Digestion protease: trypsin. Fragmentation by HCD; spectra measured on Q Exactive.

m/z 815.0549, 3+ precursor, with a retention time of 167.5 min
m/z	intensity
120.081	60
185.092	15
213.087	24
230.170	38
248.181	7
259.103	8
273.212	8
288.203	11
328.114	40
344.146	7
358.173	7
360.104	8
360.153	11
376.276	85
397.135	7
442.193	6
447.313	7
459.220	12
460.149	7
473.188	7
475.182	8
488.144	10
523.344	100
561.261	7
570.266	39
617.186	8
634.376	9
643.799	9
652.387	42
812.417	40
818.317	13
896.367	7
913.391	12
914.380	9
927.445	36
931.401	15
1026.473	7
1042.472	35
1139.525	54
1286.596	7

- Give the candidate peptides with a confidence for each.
  TSGNVEDDLIIFPDDC(+57.02)EFK(+229.16)
Certainty: 99%

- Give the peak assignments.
  120.081  Imm-F
185.092  internal-PD-CO
213.087  internal-PD
230.170  tag ion
259.103  internal-SGN
328.114  internal-PDD
344.146  internal-VED
358.173  internal-SGNV
360.104  internal-EDD
360.153  b4
376.276  y1
442.193  b5-NH3
459.220  b5
473.188  internal-EDDL
475.182  internal-FPDD
488.144  internal-PDDC(+57.02)
523.344  y2
561.261  y7-H2O++
570.266  y7++
617.186  internal-PDDC(+57.02)E
634.376  y3-H2O
643.799  y8++
652.387  y3
812.417  y4
818.317  b8
913.391  b9-H2O
914.380  b9-NH3
927.445  y5
931.401  b9
1026.473  b10-H2O
1042.472  y6
1139.525  y7
1286.596  y8

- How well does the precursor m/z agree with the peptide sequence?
  m/z (calc) = 815.0561; error = -1.4 ppm.

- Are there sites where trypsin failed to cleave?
  No.

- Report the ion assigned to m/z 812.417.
  m/z 812.417, ion y4, the last 4 residues (CEFK), charge 1+.